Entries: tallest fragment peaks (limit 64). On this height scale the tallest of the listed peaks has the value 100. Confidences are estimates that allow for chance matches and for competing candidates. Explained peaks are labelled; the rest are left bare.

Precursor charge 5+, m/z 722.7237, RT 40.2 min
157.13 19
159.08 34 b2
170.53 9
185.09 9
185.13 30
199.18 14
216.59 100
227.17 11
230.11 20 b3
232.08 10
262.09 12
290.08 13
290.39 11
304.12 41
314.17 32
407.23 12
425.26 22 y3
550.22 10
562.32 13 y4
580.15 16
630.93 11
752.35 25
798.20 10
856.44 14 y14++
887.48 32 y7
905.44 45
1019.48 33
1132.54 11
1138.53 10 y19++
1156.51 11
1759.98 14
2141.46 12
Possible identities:
1. TGAC(cam)MC(cam)RPNTQGSTC(cam)SEPAQDHYLPDLHHLR (prob. 60%)
Neutral mass: 3608.582 Da
Likely interfering peptide: AIEINPDSAQPYK (2+, m/z 723.37): b2 (185.13); b3 (314.17); y3 (407.23); y8 (905.44); y9 (1019.48)

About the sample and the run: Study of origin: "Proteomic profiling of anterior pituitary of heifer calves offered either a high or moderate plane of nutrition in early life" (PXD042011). The specimen is from Bos taurus. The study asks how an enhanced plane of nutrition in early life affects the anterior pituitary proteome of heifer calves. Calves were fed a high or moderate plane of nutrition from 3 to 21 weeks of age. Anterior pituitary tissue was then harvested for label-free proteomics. The sample: material: anterior pituitary; treatment: high plane of nutrition; time: 21 weeks of age. Proteins were digested with trypsin. Note that the data were acquired on Q Exactive HF with HCD fragmentation.